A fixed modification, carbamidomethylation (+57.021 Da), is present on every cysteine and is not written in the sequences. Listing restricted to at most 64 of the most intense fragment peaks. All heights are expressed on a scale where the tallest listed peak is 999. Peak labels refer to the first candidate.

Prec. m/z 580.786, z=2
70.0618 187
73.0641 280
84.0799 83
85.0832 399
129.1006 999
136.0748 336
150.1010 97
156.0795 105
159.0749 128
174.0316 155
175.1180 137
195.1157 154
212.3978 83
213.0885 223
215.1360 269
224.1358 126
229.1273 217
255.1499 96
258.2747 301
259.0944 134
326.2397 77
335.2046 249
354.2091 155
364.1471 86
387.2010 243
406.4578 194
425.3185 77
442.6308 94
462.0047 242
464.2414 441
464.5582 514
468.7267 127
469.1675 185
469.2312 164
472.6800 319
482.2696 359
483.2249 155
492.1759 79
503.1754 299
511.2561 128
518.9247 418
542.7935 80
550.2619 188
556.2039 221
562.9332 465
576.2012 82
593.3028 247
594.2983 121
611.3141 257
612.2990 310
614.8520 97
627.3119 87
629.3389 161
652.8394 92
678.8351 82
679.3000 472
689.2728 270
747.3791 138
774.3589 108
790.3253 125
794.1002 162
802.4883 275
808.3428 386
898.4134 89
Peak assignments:
84.0799  immonium K-NH3
136.0748  immonium Y
175.1180  y1+
335.2046  b3-H2O+
387.2010  y3+
464.2414  b4-H2O+
468.7267  y7++
482.2696  b4+
550.2619  y4+
593.3028  b5-H2O+
611.3141  b5+
679.3000  y5+
774.3589  b6+
790.3253  y6-H2O+
808.3428  y6+
Assignment: [Gln->pyro-Glu]-QLKEEYPDR, probability 0.99
Modifications: cyclisation to pyroglutamate on the N-terminus | Molecular formula: C51H77N13O18 | Calculated monoisotopic mass: 1159.5510 Da | Matched intensity: 28% | Bonds covered: 6 of 8 | Precursor neutral mass: 1159.557 Da | Stretches of unproven order: Q1-L2, P7-D8

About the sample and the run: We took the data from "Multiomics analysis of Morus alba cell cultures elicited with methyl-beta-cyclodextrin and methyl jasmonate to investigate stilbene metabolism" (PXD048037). Organism of origin: Morus alba. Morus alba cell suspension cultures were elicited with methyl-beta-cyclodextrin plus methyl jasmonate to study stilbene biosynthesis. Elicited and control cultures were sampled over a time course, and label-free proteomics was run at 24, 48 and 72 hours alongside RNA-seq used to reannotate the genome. The sample: material: suspension culture cells; extract: total protein, phenol extraction, tryptic digest; time: 24 h. Digestion: trypsin. Peptides were fragmented with CID and the spectra were recorded on 6550 iFunnel Q-TOF LC/MS.